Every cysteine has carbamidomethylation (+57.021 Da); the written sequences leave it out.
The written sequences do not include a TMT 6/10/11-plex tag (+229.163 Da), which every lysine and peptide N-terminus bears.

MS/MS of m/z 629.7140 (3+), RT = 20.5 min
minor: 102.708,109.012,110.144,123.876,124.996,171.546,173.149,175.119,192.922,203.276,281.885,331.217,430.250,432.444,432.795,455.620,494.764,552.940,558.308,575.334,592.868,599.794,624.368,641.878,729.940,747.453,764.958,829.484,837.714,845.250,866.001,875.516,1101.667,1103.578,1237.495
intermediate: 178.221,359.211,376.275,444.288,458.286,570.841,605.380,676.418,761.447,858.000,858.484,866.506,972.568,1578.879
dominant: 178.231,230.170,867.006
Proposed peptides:
* EAQKPQAATQK (firm, 99%)
Precursor mass error: +0.4 ppm
Intensity explained: 38%
Bonds covered: 9 of 10
Protein: SURP and G-patch domain-containing protein 1 (Sugp1, Q68FU8)
Protein's organism: Rattus norvegicus
Neutral mass: 1886.120 Da
Order taken from the database: T9-Q10
Peak annotations:
230.17 cleaved tag
972.57 y_7
858.48 y_6-NH3
458.29 b_4(2+)
359.21 b_1
605.38 y_3
376.28 y_1
570.84 b_6(2+)
676.42 y_4
641.88 b_8(2+)
747.45 y_5
558.31 b_3
331.22 a_1
875.52 y_6
764.96 y_10(2+)
430.25 b_2

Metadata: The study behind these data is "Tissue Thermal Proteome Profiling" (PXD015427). The sample under study is from Rattus norvegicus. Enzymatic digestion was performed using trypsin. Mass spectrometer Q Exactive, fragmentation HCD.